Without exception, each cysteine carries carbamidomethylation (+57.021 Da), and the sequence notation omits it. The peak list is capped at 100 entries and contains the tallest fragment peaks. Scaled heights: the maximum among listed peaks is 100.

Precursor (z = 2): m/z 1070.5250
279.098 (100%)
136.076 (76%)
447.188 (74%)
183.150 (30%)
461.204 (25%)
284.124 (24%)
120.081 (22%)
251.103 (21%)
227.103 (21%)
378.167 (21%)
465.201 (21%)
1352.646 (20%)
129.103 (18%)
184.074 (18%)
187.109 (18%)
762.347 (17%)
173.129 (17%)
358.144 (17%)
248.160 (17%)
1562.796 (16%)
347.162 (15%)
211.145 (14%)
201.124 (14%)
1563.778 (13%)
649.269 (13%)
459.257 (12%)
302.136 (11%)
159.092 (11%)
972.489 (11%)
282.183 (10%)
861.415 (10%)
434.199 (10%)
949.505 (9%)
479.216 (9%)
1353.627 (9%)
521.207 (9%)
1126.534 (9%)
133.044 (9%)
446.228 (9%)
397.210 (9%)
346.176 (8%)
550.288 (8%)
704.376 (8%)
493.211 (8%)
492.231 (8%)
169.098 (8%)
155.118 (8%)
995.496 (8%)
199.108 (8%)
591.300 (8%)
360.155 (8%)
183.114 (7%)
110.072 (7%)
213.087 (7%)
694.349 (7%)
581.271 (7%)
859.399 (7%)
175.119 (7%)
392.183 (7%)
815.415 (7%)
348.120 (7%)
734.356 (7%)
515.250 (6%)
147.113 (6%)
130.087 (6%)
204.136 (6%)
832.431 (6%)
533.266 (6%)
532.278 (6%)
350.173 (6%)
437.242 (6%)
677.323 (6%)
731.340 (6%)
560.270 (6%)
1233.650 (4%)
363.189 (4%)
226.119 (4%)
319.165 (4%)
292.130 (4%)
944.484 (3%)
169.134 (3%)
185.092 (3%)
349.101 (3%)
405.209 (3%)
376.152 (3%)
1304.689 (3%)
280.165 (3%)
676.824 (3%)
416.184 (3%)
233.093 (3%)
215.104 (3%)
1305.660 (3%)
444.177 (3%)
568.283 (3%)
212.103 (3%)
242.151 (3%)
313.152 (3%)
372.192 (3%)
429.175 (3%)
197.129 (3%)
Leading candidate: YDVSIPLPEMYQLVEDTK - 99%
Modifications: none
Calculated monoisotopic mass: 2139.0446 Da
Error: -4.3 ppm
Matched intensity: 64%
Cleavages seen: 14 of 17
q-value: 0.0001
Protein match: D-lactate dehydrogenase (cytochrome) (NCU06441, Q7RYX6)
Residues: 426-443
Order not shown by the fragments: Y1-D2, P6-L7, P8-E9
Peak identities:
147.113	y(1)
248.160	y(2)
363.189	y(3)
492.231	y(4)
591.300	y(5)
704.376	y(6)
832.431	y(7)
995.496	y(8)
1126.534	y(9)
1352.646	y(11)
676.824	y(11)²⁺
1562.796	y(13)
279.098	b(2)
378.167	b(3)
465.201	b(4)
129.103	y(1)-H2O
130.087	y(1)-NH3
815.415	y(7)-NH3
360.155	b(3)-H2O
447.188	b(4)-H2O
560.270	b(5)-H2O
251.103	a(2)
350.173	a(3)
169.098	int VS-H2O
173.129	int SI-CO
183.114	int SI-H2O
183.150	int IP-CO
187.109	int VS
199.108	int PE-CO
201.124	int SI
211.145	int IP
215.104	int DV
227.103	int PE
242.151	int QL
284.124	int DVS-H2O
292.130	int YQ
302.136	int DVS
358.144	int PEM
437.242	int PLPE
521.207	int PEMY
568.283	int PLPEM
649.269	int PEMYQ
731.340	int PLPEMY
762.347	int PEMYQL
136.076	imm(Y)

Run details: The origin of the sample is Neurospora crassa. Conditions of this sample: strain: FGSC 2489; genotype: wild type; medium: Vogel's salts, pre-grown on 2% sucrose; treatment: D-xylose; dose: 2 mM; time: 2 minute. Enzymatic digestion was performed using trypsin. Analysis was carried out on Q Exactive.